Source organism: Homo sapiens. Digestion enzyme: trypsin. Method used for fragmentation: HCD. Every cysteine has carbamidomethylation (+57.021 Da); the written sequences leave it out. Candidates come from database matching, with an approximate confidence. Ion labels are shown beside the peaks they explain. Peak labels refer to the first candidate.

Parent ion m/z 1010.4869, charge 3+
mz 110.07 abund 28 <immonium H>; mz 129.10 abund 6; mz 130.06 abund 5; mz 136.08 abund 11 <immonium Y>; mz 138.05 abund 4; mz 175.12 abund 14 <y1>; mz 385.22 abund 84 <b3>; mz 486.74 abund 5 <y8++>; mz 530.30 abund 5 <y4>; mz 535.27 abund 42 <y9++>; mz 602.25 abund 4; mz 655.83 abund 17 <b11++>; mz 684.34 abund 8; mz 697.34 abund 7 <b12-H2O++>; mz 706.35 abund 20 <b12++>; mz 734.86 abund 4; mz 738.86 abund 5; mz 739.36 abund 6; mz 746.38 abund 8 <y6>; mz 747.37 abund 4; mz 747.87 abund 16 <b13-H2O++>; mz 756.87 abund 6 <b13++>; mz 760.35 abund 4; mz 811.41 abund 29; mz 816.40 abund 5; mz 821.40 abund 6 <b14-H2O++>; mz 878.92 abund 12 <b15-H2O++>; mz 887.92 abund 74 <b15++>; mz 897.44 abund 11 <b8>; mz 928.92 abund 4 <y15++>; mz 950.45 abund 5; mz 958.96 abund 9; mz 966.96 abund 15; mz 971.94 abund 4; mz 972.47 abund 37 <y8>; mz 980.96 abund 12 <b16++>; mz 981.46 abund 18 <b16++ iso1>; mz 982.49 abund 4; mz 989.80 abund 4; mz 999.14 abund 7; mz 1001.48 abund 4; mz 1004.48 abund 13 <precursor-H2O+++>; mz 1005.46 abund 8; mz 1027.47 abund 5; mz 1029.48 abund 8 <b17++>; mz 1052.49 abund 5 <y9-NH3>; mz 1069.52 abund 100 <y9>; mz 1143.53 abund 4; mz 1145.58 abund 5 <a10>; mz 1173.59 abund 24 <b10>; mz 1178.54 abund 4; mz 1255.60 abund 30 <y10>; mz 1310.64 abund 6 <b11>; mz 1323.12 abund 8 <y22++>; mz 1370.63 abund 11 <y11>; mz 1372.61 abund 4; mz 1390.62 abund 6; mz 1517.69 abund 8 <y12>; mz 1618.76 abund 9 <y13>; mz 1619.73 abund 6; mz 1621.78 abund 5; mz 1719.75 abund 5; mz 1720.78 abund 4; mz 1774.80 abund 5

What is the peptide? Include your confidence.
RIDPQTGEIYHTTFDWPPESEIQNR
P(correct): 0.99
Close rivals: none in contention

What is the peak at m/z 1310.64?
m/z 1310.64 is assigned as b11, that is, the first 11 residues (RIDPQTGEIYH), charge 1+.

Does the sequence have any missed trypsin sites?
Yes, 1: after R1.